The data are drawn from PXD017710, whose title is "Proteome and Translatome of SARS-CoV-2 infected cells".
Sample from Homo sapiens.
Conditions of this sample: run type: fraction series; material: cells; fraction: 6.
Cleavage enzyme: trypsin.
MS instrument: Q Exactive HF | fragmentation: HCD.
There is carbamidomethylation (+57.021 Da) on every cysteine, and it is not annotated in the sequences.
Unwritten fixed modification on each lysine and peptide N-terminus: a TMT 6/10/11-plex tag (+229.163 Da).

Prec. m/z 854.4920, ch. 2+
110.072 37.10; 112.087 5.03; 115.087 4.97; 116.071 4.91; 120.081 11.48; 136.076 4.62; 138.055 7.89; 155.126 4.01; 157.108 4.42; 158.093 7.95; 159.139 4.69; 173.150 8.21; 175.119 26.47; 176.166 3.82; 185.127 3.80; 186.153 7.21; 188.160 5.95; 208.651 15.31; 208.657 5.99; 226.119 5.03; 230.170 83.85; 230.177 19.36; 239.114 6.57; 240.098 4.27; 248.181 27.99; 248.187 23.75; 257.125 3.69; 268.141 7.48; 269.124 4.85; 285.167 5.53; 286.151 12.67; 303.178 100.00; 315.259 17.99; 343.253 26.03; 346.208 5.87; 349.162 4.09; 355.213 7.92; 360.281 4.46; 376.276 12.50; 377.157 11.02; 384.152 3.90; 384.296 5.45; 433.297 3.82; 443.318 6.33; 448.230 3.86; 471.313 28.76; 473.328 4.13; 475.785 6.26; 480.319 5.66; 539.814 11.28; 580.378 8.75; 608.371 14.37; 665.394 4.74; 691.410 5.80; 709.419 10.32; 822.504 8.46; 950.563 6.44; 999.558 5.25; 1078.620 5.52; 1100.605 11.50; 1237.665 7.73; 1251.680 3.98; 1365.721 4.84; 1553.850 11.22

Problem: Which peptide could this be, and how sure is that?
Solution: LQHTLQQVLDQR (prob. 0.99)

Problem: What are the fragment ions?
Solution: 110.07 immonium H, 112.09 immonium R-NH3, 157.11 y1-H2O, 158.09 y1-NH3, 175.12 y1, 230.17 intact tag, 239.11 internal-HT, 257.13 internal-QQ, 285.17 y2-H2O, 286.15 y2-NH3, 303.18 y2, 315.26 a1, 343.25 b1, 443.32 a2, 471.31 b2, 475.79 b6²⁺, 539.81 b7²⁺, 580.38 a3, 608.37 b3, 691.41 b4-H2O, 709.42 b4, 822.50 b5, 950.56 b6, 999.56 y8, 1078.62 b7, 1100.61 y9, 1237.67 y10, 1365.72 y11

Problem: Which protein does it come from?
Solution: DNA fragmentation factor subunit alpha (DFFA, O00273), residues 171 to 182.

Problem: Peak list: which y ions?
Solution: y1, y2, y8, y9, y10 and y11.

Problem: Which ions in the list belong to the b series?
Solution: b1, b2, b3, b4, b5, b6 and b7.

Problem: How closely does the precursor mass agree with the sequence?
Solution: Theoretical m/z = 854.4888, thus error = +3.7 ppm.